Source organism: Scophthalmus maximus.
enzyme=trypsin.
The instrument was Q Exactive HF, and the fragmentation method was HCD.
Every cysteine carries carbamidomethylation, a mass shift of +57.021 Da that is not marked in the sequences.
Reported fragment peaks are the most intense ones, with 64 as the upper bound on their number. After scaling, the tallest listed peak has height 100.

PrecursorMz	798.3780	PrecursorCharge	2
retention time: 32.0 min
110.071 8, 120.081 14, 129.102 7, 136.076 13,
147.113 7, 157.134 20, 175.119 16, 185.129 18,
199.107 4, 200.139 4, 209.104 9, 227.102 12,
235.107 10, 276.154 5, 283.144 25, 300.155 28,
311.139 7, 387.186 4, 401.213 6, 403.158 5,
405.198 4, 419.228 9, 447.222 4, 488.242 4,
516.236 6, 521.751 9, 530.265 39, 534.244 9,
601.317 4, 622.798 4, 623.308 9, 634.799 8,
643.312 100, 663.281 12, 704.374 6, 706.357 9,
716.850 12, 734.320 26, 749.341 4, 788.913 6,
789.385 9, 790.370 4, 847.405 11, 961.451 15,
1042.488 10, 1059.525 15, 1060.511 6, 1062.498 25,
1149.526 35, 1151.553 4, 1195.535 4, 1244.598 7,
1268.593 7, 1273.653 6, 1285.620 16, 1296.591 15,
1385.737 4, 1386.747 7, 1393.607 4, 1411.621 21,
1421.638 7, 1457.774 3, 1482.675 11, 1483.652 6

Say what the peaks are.
y10 1149.526; b3 300.155; y6 734.320; b10 1062.498; y12 1411.621; a2 157.134; b2 185.129; y8 961.451; y11 1296.591; Imm-F 120.081; y5 663.281; y7 847.405; int. FS 235.107; y4 534.244; a4 419.228; y1 147.113; y1-H2O 129.102; y2 276.154; y12-H2O 1393.607; b4 447.222; b7 749.341; y3 405.198; y3-H2O 387.186

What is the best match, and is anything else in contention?
* IADFSTNLAEEEEK (prob. 99%)

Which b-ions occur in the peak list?
b2, b3, b4, b7 and b10.